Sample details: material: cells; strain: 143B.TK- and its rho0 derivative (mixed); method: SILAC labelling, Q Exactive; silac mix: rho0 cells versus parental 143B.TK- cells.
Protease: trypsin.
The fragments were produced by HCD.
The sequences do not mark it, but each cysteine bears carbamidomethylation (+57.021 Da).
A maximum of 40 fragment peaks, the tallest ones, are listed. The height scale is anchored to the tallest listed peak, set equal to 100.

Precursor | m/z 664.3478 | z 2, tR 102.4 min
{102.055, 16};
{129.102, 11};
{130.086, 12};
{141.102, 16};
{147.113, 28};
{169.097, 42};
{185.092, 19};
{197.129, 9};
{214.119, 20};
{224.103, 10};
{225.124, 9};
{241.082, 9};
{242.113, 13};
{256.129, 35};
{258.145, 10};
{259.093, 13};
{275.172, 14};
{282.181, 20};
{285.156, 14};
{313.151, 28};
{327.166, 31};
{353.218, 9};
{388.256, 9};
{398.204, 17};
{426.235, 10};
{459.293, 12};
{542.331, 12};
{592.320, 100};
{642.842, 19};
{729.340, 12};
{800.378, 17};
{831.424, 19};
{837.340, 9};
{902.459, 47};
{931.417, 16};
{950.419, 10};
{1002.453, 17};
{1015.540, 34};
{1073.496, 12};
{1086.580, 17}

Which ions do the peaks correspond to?
y1 +K 147.113; y2 +Q 275.172; y3 +L 388.256; y4 +A 459.293; y7 +NEE 831.424; y8 +A 902.459; y9 +L 1015.540; y10 +A 1086.580; y11++ +P 592.320; b2 +[Carbamyl]-TP 242.113; b3 +A 313.151; b4 +L 426.235; y1-H2O 129.102; y1-NH3 130.086; y2-NH3 258.145; b2-H2O 224.103; a2 214.119; a3 285.156; int(PA-CO) 141.102; int(PA) 169.097; int(EE-H2O) 241.082; int(EE) 259.093; int(PAL) 282.181; int(PALA) 353.218; E immonium 102.055

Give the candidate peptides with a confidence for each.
{"[Carbamyl]-TPALANEEALQK": "99%"}